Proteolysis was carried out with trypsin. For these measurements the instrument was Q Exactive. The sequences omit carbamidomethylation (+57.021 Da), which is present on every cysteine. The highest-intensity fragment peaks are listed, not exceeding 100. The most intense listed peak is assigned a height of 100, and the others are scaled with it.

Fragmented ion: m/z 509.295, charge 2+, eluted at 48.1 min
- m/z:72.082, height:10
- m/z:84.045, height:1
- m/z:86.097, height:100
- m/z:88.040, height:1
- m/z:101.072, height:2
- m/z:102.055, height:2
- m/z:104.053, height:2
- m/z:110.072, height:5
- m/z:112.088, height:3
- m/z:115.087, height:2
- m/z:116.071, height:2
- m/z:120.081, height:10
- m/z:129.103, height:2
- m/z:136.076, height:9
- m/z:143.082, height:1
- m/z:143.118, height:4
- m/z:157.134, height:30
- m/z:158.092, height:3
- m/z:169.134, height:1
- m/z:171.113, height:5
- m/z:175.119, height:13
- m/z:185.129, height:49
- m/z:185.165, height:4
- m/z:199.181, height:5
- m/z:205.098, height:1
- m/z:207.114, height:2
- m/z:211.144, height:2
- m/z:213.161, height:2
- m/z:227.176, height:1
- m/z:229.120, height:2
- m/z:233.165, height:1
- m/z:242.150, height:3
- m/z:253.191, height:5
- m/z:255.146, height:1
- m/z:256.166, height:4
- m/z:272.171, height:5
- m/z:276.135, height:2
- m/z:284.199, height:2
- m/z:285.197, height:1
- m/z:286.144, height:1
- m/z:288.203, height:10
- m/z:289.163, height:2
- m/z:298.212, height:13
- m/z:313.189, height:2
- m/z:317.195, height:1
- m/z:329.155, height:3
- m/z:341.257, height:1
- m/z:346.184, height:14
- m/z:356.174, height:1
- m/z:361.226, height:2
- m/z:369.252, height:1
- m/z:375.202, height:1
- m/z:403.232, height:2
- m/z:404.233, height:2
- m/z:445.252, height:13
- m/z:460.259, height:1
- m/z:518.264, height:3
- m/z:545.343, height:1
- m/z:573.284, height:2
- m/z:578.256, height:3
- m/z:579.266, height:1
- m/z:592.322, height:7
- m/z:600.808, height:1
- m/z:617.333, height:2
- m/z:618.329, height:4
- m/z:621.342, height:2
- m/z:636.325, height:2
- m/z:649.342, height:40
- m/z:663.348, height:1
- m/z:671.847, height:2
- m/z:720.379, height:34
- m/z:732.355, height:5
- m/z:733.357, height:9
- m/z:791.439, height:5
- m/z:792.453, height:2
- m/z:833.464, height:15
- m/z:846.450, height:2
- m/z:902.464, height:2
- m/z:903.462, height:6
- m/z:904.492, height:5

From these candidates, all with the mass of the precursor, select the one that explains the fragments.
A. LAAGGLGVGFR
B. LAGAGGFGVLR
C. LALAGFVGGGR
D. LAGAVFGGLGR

Option C.

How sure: secure
Assigned peaks: 72.082: imm V; 86.097: imm L/I; 112.088: imm R-NH3; 120.081: imm F; 157.134: a(2)+; 158.092: y(1)-NH3+; 175.119: y(1)+; 185.129: b(2)+; 205.098: internal GF; 242.150: internal LAG; 256.166: internal ALA; 276.135: internal AGF; 289.163: y(3)+; 298.212: b(3)+; 313.189: internal ALAG; 329.155: y(4)-NH3+; 341.257: a(4)+; 346.184: y(4)+; 369.252: b(4)+; 375.202: internal AGFV; 445.252: y(5)+; 592.322: y(6)+; 649.342: y(7)+; 720.379: y(8)+; 833.464: y(9)+
Likely interfering peptide: LGIDVDDLR, 2+, precursor 508.28. Ions: 171.113: b(2)+; 284.199: b(3)+; 288.203: y(2)+; 403.232: y(3)+; 732.355: y(6)+; 902.464: y(8)+